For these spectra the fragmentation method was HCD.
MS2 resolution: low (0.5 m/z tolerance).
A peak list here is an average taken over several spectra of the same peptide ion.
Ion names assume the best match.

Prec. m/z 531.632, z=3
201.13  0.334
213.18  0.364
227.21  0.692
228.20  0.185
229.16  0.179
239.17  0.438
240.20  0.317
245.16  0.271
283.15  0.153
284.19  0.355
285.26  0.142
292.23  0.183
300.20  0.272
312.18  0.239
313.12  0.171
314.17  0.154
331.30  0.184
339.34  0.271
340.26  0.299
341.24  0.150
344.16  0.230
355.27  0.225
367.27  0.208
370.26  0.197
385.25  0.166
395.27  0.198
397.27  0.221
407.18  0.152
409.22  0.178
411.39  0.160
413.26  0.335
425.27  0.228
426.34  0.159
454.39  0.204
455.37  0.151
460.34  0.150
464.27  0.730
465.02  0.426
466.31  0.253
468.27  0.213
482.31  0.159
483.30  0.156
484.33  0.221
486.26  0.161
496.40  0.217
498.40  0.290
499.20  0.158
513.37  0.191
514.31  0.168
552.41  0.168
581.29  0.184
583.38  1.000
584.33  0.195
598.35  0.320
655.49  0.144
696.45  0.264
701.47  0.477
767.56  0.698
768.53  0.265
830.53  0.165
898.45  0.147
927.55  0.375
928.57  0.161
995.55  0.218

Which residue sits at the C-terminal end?
K, lysine.

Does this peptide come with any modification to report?
Yes. Mods: a heavy SILAC label on L10.

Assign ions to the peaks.
696.45 -> y6, 767.56 -> y7, 898.45 -> y8, 995.55 -> y9, 498.40 -> y9(2+), 300.20 -> b3, 413.26 -> b4, 484.33 -> b5, 598.35 -> b6, 395.27 -> b4-18, 466.31 -> b5-18, 581.29 -> b6-17, 339.34 -> b7-18(2+), 201.13 -> a2, 385.25 -> a4, 768.53 -> y7+i

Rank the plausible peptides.
EVAIANPMAL[Label:13C(6)]PFVSK, probability 99%

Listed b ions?
b3, b4, b5 and b6.

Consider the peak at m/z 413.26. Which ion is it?
For m/z 413.26, the assignment is b4: the first 4 residues (EVAI), charge 1+.